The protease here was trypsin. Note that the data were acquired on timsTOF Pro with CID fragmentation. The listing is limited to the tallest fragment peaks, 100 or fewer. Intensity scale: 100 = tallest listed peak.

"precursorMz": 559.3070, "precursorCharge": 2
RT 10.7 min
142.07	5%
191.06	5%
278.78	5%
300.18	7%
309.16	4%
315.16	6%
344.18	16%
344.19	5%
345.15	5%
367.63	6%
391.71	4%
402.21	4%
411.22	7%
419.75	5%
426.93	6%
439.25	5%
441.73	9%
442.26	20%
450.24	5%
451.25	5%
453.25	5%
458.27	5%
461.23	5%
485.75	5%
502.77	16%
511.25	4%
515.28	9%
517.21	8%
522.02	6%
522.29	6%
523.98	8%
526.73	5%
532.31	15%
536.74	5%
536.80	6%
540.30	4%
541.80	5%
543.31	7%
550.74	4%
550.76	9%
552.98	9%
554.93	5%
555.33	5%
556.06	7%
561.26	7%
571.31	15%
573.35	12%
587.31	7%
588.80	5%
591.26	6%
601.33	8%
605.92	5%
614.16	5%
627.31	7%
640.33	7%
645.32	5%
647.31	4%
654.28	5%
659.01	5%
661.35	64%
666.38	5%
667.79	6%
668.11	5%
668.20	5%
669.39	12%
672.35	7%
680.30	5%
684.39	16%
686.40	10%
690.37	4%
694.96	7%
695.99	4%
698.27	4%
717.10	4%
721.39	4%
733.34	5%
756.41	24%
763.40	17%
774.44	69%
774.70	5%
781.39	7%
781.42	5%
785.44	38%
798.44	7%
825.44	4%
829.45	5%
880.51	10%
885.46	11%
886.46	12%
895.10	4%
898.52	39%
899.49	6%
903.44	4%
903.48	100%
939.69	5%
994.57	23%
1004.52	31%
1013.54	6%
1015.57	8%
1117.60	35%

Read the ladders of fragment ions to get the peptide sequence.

The precursor has m/z 559.3070 and charge 2+, which gives a neutral mass of 1116.599 Da.

With water plus a proton (19.018) as the starting point, the y ladder from the C-terminus reads:
y? 532.31: +513.29 = a stretch of undetermined residues
y? 661.35: +129.04 = E
y? 774.44: +113.09 = L/I
y? 903.48: +129.04 = E
y? 1004.52: +101.04 = T
The whole peptide (MH+) lies 113.09 above the last y ion, matching L/I

Take a proton (1.007) as the start and read the b series from the N-terminus:
b? 344.18: +343.17 = a stretch of undetermined residues
b? 785.44: +441.26 = a stretch of undetermined residues
b? 898.52: +113.08 = L/I
MH+ less water exceeds the last b ion by 201.08, corresponding to possibly N + S (order not shown)

Given the precursor mass, the b ion at 785.44 and the y ion at 532.31 break bonds that are 199.14 apart: possibly A + K (order not shown)

The steps fix LTELE<gap 199.14>L<gap 201.08>, where a mass stands for residues that they leave open. L = Leu or Ile.

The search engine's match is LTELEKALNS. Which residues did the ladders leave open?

- KA: calculated 199.132, observed 199.14
- NS: calculated 201.075, observed 201.08
Its calculated mass is 1116.603 Da, and the precursor gives 1116.599.

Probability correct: 99%
Identified fragments: y5 at 532.31, y6 +E at 661.35, y7 +L at 774.44, y8 +E at 903.48, y9 +T at 1004.52, y9^2 at 502.77, b3 +LTE at 344.18, b7 at 785.44, b8 +L at 898.52, y3-H2O at 315.16, y5-NH3 at 515.28, y8-H2O at 885.46, y8-NH3 at 886.46, b4-H2O at 439.25, b8-H2O at 880.51, prec at 1117.60, LEKA internal at 442.26